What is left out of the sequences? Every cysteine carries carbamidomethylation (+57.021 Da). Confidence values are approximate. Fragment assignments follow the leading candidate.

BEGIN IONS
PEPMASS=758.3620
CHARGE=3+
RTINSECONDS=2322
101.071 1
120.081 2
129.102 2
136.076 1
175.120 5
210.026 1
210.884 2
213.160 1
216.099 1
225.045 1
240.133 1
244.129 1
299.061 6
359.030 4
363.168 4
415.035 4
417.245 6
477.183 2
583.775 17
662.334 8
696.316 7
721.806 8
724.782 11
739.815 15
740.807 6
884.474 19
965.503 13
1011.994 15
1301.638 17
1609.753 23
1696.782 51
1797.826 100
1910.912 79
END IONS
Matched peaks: 175.120 y1; 417.245 y3; 583.775 y9++; 1609.753 y13; 1696.782 y14; 1797.826 y15; 1910.912 y16; 363.168 b3; 216.099 int(SQ); 101.071 imm(Q); 120.081 imm(F)
Top candidate: FSQLTSSQLDTVM[Dioxidation]RDDLER
Match probability: 0.35
Measured neutral mass: 2272.064 Da

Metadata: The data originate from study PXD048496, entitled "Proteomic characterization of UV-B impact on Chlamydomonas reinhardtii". Biological source: Chlamydomonas reinhardtii. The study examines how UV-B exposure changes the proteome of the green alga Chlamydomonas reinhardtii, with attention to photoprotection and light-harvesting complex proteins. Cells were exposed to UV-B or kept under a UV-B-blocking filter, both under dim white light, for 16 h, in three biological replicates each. The sample: material: cells, membrane-enriched pellet; treatment: UV-B; time: 16 h; medium: High Salt Medium. Proteolysis was carried out with trypsin. Mass spectrometer used: Q Exactive HF.